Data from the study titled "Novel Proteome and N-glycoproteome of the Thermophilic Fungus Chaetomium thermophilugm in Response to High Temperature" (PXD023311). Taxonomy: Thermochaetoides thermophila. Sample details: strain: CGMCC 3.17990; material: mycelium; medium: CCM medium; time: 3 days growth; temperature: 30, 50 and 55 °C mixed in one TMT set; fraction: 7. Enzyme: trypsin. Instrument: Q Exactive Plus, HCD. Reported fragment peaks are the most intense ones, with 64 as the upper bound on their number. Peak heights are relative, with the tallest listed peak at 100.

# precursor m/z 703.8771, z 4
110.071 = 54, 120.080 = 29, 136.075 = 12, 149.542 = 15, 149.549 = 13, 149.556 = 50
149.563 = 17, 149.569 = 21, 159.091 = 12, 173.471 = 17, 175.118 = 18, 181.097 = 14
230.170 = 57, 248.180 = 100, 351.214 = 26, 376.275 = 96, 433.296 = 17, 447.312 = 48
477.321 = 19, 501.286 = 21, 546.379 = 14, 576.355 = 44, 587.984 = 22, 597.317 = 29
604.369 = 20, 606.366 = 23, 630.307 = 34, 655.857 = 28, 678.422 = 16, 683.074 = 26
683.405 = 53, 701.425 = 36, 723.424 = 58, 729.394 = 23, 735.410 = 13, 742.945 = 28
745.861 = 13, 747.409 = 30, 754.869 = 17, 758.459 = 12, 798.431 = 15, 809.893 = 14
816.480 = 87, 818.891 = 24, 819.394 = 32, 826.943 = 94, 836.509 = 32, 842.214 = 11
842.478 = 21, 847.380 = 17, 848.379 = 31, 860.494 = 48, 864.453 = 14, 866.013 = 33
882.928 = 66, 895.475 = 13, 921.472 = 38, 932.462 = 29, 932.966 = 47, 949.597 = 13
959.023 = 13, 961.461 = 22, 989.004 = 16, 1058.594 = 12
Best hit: [TMT6plex]-GMPDPTLSHGGQTQQVILFEAK[TMT6plex] 90%
Mods: a TMT 6/10/11-plex tag on the N-terminus and a TMT 6/10/11-plex tag on K22; Mass error: -7.2 ppm; Explained intensity: 37%; Bonds covered: 10 of 21; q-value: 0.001; Organism: Chaetomium thermophilum; Measured neutral mass: 2811.479 Da
Peak assignments:
110.071 = 54 imm(H), 120.080 = 29 imm(F), 136.075 = 12 ?, 149.542 = 15 ?, 149.549 = 13 ?, 149.556 = 50 ?
149.563 = 17 ?, 149.569 = 21 ?, 159.091 = 12 ?, 173.471 = 17 ?, 175.118 = 18 ?, 181.097 = 14 ?
230.170 = 57 intact tag, 248.180 = 100 ?, 351.214 = 26 ?, 376.275 = 96 y1, 433.296 = 17 ?, 447.312 = 48 y2
477.321 = 19 ?, 501.286 = 21 ?, 546.379 = 14 ?, 576.355 = 44 y3, 587.984 = 22 ?, 597.317 = 29 ?
604.369 = 20 ?, 606.366 = 23 ?, 630.307 = 34 b4, 655.857 = 28 ?, 678.422 = 16 ?, 683.074 = 26 ?
683.405 = 53 ?, 701.425 = 36 ?, 723.424 = 58 y4, 729.394 = 23 ?, 735.410 = 13 ?, 742.945 = 28 ?
745.861 = 13 b13-H2O++, 747.409 = 30 ?, 754.869 = 17 b13++, 758.459 = 12 ?, 798.431 = 15 ?, 809.893 = 14 b14-H2O++
816.480 = 87 ?, 818.891 = 24 b14++, 819.394 = 32 b14++ isotope, 826.943 = 94 ?, 836.509 = 32 y5, 842.214 = 11 ?
842.478 = 21 ?, 847.380 = 17 ?, 848.379 = 31 ?, 860.494 = 48 ?, 864.453 = 14 ?, 866.013 = 33 ?
882.928 = 66 b15++, 895.475 = 13 ?, 921.472 = 38 ?, 932.462 = 29 b16++, 932.966 = 47 b16++ isotope, 949.597 = 13 y6
959.023 = 13 ?, 961.461 = 22 ?, 989.004 = 16 b17++, 1058.594 = 12 ?